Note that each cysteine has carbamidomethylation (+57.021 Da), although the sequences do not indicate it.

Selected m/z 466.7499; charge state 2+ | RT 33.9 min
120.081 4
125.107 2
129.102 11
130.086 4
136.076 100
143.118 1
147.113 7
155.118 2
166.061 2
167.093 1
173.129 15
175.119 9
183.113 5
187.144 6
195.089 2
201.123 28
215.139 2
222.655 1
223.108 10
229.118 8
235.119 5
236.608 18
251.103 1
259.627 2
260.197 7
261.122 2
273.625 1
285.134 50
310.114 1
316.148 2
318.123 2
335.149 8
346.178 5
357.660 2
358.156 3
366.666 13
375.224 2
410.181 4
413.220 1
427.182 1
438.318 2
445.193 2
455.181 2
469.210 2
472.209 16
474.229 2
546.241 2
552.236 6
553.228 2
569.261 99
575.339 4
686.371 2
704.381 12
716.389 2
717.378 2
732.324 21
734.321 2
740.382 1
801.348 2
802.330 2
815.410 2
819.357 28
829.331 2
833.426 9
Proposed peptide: VEESLDLK 0.99
Chemical formula: C40H69N9O16
Mass error: -1.0 ppm
Intensity explained: 17%
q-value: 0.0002
From protein: Antithrombin-III (serpinc1, A0A8P4GC31)
Location: 316-323
Organism: Dicentrarchus labrax
Measured neutral mass: 931.485 Da
Residues the ladder does not order: none
Peak assignments: 129.10 y1-H2O | 130.09 y1-NH3 | 147.11 y1 | 201.12 a2 | 229.12 b2 | 260.20 y2 | 375.22 y3 | 427.18 b4-H2O | 445.19 b4 | 575.34 y5 | 686.37 y6-H2O | 704.38 y6 | 815.41 y7-H2O | 833.43 y7

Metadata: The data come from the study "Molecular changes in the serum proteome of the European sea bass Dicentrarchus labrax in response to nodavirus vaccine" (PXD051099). The analysed material came from Dicentrarchus labrax. Digestion of the proteins employed trypsin. MS instrument: Orbitrap Exploris 480.